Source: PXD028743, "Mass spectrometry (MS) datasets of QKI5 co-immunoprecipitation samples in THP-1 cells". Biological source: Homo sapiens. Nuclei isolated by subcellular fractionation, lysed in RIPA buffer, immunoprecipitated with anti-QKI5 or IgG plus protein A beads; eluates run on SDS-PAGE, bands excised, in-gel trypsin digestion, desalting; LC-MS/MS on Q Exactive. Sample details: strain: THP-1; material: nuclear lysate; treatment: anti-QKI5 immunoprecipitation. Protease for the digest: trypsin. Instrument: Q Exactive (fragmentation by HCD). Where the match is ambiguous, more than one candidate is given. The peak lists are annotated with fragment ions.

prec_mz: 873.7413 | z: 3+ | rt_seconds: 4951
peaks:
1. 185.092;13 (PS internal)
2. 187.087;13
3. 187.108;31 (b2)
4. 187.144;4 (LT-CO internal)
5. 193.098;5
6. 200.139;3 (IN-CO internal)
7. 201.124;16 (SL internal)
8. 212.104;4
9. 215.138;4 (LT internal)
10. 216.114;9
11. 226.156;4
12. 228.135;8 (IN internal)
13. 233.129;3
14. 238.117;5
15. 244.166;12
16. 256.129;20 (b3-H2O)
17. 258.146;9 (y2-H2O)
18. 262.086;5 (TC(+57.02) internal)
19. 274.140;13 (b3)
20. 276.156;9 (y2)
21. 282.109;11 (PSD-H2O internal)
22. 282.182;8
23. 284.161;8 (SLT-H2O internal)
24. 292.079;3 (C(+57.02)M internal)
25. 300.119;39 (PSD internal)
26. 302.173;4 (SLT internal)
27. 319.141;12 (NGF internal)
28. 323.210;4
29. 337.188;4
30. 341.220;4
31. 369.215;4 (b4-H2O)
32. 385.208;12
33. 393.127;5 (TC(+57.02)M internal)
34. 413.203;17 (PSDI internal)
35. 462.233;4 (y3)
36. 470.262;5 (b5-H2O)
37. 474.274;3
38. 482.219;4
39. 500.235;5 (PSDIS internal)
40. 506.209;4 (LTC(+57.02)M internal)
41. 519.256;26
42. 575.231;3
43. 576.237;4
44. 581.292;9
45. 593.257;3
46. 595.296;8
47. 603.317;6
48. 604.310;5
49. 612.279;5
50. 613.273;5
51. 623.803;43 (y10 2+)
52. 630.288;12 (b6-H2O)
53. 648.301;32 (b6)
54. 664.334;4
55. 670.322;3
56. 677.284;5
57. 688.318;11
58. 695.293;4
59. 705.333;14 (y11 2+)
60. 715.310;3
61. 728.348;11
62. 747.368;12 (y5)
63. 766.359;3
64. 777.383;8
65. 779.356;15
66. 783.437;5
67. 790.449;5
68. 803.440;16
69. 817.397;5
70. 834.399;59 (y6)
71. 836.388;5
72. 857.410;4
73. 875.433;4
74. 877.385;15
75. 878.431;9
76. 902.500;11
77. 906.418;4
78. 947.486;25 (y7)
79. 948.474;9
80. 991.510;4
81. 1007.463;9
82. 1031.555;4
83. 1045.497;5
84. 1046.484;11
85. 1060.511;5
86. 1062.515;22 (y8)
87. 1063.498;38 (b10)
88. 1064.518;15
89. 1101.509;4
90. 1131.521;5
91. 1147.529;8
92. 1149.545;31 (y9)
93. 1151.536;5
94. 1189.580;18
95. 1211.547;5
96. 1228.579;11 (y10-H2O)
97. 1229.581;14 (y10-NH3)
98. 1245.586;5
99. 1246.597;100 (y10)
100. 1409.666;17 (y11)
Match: SVSLTC(+57.02)MINGFYPSDISVE(+57.02)WEK (0.65)